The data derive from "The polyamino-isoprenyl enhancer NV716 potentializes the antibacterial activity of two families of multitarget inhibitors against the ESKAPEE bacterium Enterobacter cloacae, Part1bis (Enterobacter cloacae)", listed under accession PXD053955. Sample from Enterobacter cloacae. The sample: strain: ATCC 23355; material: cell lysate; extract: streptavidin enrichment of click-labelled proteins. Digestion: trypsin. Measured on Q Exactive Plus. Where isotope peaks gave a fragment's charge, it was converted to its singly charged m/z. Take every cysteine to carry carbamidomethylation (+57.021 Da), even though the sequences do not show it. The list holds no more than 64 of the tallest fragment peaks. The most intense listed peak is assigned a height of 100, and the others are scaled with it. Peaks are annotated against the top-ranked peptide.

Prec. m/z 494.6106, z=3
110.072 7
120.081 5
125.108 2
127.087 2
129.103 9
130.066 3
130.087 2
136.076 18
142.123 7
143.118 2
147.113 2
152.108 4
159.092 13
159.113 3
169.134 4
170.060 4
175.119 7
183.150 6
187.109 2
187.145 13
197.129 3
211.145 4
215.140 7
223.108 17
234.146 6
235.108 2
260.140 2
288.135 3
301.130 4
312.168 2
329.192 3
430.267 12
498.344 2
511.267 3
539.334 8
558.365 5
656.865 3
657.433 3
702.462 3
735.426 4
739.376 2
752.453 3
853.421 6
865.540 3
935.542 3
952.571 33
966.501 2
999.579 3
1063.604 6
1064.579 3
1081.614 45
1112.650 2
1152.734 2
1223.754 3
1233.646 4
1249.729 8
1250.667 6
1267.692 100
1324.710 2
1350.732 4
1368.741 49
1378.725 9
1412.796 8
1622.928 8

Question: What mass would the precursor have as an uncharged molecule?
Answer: The value is 1480.810 Da, the product of (m/z − 1.00728) and 3.

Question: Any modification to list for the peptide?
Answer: No, none.

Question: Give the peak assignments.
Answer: {"159.092": "immonium W", "175.119": "y1", "183.150": "PL-CO internal", "187.145": "a2", "197.129": "b2-H2O", "211.145": "PL internal", "215.140": "b2", "260.140": "TW-CO internal", "288.135": "TW internal", "312.168": "y3-NH3", "329.192": "y3", "539.334": "y5", "735.426": "y7-NH3", "752.453": "y7", "865.540": "y8", "935.542": "y9-NH3", "952.571": "y9", "1063.604": "y10-H2O", "1064.579": "y10-NH3", "1081.614": "y10", "1267.692": "y11", "1350.732": "y12-H2O", "1368.741": "y12"}

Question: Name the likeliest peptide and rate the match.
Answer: {"LTWESIGRPLPGR": "very strong"}

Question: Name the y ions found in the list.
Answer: y1, y3, y5, y7, y8, y9, y10, y11 and y12.